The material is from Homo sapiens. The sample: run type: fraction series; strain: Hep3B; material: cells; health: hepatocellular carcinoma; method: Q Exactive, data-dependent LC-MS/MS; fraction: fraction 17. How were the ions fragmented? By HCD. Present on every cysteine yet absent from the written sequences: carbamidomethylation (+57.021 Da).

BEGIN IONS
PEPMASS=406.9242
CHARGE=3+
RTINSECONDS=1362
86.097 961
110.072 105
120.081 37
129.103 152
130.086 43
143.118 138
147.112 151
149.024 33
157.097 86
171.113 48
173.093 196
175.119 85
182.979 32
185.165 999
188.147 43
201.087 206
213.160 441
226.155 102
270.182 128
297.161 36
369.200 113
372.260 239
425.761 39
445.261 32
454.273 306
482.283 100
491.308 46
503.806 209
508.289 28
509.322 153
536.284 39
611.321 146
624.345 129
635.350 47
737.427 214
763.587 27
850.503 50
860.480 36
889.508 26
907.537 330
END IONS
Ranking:
1) VLVGLLDHPKK, probability 0.99
Chemical formula: C57H99N15O14 | Calculated mass: 1217.7496 Da | Error: +1.0 ppm | Explained intensity: 80% | Backbone bonds with an ion: 8 of 10 | Species: Homo sapiens | Order not fixed by the main ion series: V1-L2, P9-K10
Ion assignments: immonium L/I 86.097, immonium H 110.072, y1-H2O 129.103, y1-NH3 130.086, internal GL-CO 143.118, y1 147.112, internal VG 157.097, internal GL 171.113, a2 185.165, b2 213.160, internal PK 226.155, internal LVG 270.182, y3 372.260, y7^2 425.761, y8-H2O^2 445.261, y8^2 454.273, y4-H2O 491.308, y9^2 503.806, y4 509.322, y5 624.345, y6 737.427, y8 907.537